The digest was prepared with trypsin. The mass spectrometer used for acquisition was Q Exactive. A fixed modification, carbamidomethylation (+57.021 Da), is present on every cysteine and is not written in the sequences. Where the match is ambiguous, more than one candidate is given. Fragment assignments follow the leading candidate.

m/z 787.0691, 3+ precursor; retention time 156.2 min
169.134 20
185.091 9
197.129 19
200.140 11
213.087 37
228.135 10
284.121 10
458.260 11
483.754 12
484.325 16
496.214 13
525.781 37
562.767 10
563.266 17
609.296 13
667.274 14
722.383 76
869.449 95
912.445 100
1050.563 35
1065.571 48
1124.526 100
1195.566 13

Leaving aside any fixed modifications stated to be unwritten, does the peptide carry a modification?
No, none.

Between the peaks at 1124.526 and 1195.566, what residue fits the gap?
Delta = 71.040; match: alanine (A) (residue mass 71.037).

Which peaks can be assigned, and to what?
458.260 is y4; 912.445 is y8; 1124.526 is y10 +PD; 562.767 is y10^2; 1195.566 is y11 +A; 496.214 is b4; 609.296 is b5 +L; 722.383 is b6 +I; 869.449 is b7 +F; 483.754 is b8^2 +P; 1065.571 is b9 +V; 169.134 is int(PV-CO); 185.091 is int(PD-CO); 197.129 is int(PV); 213.087 is int(PD); 284.121 is int(APD)

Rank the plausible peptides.
THQELIFPVVAPDPENNPDVK (high)